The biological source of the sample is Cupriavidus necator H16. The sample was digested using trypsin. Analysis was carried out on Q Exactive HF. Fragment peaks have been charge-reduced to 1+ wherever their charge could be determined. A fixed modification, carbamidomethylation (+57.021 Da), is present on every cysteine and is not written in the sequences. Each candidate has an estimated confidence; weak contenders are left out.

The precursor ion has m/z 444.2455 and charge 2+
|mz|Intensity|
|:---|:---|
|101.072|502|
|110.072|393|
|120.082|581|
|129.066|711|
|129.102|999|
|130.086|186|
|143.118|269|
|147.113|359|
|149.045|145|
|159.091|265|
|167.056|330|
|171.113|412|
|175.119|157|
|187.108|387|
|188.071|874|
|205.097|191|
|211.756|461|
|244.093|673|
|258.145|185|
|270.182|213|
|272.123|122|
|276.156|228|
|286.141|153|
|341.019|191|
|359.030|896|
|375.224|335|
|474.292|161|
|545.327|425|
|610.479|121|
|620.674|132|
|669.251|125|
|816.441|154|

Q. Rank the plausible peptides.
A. AGDVAVVEK (firm)

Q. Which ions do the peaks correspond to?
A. [(101.072, "a2"), (129.066, "b2"), (129.102, "y1-H2O"), (130.086, "y1-NH3"), (147.113, "y1"), (244.093, "b3"), (258.145, "y2-H2O"), (270.182, "internal-VAV"), (272.123, "internal-GDV"), (276.156, "y2"), (286.141, "internal-DVA"), (375.224, "y3"), (474.292, "y4"), (545.327, "y5"), (816.441, "y8")]

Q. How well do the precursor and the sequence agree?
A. Calculation gives m/z 444.2453, hence an error of +0.5 ppm.